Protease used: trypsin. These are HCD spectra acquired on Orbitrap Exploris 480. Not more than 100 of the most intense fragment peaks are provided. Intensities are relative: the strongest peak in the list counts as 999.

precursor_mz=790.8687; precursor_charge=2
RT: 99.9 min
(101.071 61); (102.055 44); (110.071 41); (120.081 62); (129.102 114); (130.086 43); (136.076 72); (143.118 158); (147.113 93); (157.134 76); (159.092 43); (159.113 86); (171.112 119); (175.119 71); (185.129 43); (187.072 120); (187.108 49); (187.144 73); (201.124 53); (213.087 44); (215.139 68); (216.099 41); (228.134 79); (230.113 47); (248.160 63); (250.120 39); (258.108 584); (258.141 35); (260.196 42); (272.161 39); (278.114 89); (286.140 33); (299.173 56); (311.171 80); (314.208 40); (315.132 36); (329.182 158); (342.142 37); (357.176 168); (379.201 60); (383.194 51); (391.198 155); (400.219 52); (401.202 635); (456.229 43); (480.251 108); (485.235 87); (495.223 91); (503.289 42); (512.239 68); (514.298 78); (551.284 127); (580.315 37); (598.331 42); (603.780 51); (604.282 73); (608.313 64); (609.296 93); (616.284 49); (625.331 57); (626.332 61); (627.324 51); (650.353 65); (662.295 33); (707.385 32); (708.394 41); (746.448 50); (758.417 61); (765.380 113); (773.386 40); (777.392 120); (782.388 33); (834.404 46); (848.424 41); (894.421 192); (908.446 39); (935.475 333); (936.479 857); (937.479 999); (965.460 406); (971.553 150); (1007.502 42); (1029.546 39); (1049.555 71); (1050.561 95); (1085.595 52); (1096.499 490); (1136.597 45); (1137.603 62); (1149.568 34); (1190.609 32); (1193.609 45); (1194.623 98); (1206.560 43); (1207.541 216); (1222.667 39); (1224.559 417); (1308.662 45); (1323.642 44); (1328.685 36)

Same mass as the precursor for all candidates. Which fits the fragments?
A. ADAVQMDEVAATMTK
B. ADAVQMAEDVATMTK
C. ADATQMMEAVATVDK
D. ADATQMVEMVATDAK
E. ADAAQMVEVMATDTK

B
Series b and y, matched ions: 14 for A, 16 for B, 4 for C, 4 for D and 8 for E.

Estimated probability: 99%
Fragment assignments: 147.113 y1 +K, 248.160 y2 +T, 379.201 y3 +M, 480.251 y4 +T, 551.284 y5 +A, 650.353 y6 +V, 765.380 y7 +D, 383.194 y7++, 894.421 y8 +E, 965.460 y9 +A, 1096.499 y10 +M, 1224.559 y11 +Q, 187.072 b2 +AD, 258.108 b3 +A, 357.176 b4 +V, 485.235 b5 +Q, 129.102 y1-H2O, 130.086 y1-NH3, 1207.541 y11-NH3, 603.780 y11-H2O++, 230.113 a3, 329.182 a4, 272.161 VAT internal, 286.140 DAV internal, 299.173 AVQ internal, 101.071 imm Q, 102.055 imm E, 604.282 y11-H2O++ M+1